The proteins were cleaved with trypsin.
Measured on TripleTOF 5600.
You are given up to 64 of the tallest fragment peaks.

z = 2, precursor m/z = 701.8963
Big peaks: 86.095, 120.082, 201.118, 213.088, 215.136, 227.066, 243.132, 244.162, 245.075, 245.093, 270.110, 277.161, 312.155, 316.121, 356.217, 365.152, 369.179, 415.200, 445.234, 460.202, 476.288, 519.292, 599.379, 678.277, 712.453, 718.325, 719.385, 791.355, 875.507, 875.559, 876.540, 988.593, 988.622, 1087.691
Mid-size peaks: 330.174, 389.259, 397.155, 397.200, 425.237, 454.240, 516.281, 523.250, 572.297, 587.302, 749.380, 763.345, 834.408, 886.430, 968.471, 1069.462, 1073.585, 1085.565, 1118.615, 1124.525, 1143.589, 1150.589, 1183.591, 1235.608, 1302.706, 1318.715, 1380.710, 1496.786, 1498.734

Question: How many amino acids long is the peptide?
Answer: 12 residues in total.

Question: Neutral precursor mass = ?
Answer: That works out to 1401.778 Da: (m/z − 1.00728) × 2.

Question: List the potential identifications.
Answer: EDAVLYLLEIPK
Estimated probability: 0.99

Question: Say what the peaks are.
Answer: 86.095 -> imm. L/I; 227.066 -> b(2)-H2O; 244.162 -> y(2); 245.075 -> b(2); 356.217 -> internal LLE; 599.379 -> y(5); 712.453 -> y(6); 875.507 -> y(7); 988.622 -> y(8); 1087.691 -> y(9)

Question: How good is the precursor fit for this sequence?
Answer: theoretical_mz=701.8950; error=+1.8 ppm.

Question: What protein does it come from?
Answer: Tight junction protein 2 (TJP2, Q9UDY2), residues 569 to 580.

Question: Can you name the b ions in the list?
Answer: b2.

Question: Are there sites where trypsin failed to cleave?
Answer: Missed sites: 0.